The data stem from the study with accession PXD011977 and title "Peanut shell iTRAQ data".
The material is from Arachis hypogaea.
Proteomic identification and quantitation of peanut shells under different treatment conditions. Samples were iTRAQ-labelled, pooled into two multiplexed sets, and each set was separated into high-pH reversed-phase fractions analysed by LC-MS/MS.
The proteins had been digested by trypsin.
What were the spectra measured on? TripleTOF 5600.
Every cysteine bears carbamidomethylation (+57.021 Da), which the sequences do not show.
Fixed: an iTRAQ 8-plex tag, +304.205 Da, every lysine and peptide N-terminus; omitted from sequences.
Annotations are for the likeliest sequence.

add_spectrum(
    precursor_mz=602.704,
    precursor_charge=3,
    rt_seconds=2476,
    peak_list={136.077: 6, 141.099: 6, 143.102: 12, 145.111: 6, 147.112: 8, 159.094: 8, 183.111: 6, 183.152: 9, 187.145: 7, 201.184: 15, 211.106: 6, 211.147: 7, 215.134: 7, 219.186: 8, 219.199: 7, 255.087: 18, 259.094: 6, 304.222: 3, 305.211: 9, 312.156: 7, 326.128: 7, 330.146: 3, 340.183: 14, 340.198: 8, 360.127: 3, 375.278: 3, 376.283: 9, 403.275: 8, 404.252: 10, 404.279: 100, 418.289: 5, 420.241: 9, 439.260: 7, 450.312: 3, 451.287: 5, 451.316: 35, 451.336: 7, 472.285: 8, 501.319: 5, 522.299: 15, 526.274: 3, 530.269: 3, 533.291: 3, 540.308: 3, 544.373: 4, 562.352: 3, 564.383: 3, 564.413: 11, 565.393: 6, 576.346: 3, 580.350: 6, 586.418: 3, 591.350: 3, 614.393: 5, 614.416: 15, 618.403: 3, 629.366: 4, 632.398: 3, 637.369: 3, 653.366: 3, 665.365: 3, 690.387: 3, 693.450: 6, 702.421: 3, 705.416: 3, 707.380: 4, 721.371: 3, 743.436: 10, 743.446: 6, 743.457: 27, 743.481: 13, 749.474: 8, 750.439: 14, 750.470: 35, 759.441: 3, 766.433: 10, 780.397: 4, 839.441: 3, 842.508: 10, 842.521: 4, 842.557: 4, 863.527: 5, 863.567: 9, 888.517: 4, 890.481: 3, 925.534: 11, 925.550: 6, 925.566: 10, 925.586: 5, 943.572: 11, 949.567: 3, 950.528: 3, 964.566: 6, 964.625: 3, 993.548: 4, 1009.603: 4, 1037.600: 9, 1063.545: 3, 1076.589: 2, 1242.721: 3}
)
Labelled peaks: y1 +K = 451.32, y3 +EL = 693.45, y4 +G = 750.47, b1 +V = 404.28, b3 +PI = 614.42, b4 +E = 743.46, b5 +V = 842.52, b6 +T = 943.57, b9 +IGE = 1242.72, b6-H2O = 925.57, a1 = 376.28, a3 = 586.42, int(PIE) = 340.18, intact tag = 305.21
Shortlist: {"VPIEVTIGELK": 0.99}
Mods: only the fixed ones
Molecular formula: C69[13C]14H144N18[15N]2O23
Cleavages seen: 9 of 10
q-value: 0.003
Measured neutral mass: 1805.090 Da